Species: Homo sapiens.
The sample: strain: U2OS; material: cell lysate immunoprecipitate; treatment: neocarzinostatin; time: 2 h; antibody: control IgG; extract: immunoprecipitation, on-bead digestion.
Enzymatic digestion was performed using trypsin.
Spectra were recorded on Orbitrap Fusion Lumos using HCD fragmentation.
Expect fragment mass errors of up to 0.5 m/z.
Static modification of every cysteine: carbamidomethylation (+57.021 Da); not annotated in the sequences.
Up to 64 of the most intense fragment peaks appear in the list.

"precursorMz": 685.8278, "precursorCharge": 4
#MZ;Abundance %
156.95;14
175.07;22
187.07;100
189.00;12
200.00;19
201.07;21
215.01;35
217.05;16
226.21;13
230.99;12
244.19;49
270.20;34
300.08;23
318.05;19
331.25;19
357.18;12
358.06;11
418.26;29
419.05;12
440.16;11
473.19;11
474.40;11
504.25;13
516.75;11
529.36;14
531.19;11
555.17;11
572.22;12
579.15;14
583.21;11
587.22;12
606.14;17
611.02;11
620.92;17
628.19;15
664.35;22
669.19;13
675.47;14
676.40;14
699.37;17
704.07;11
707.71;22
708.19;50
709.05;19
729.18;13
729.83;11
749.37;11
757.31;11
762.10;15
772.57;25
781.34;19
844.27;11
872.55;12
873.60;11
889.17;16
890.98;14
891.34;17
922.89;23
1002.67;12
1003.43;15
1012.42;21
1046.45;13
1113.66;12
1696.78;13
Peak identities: y2 at 244.19; y3 at 331.25; y4 at 418.26; y5 at 531.19; y11^2+ at 620.92; y13^2+ at 708.19; y14^2+ at 781.34; y15^3+ at 555.17; y19^2+ at 1012.42; b2 at 175.07; b5 at 504.25; y2-18 at 226.21; y14-18^2+ at 772.57; b3-18 at 270.20; b4-18 at 357.18; b6-18 at 587.22
Putative IDs: {"SSISETLSGTDTFSSSNNHEKISSPK": "very strong, 99%"}
Mods: none; Precursor error: -0.5 ppm; Bonds covered: 11 of 25; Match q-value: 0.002; Protein: Cell division cycle-associated protein 2 (CDCA2, Q69YH5); Precursor neutral mass: 2739.282 Da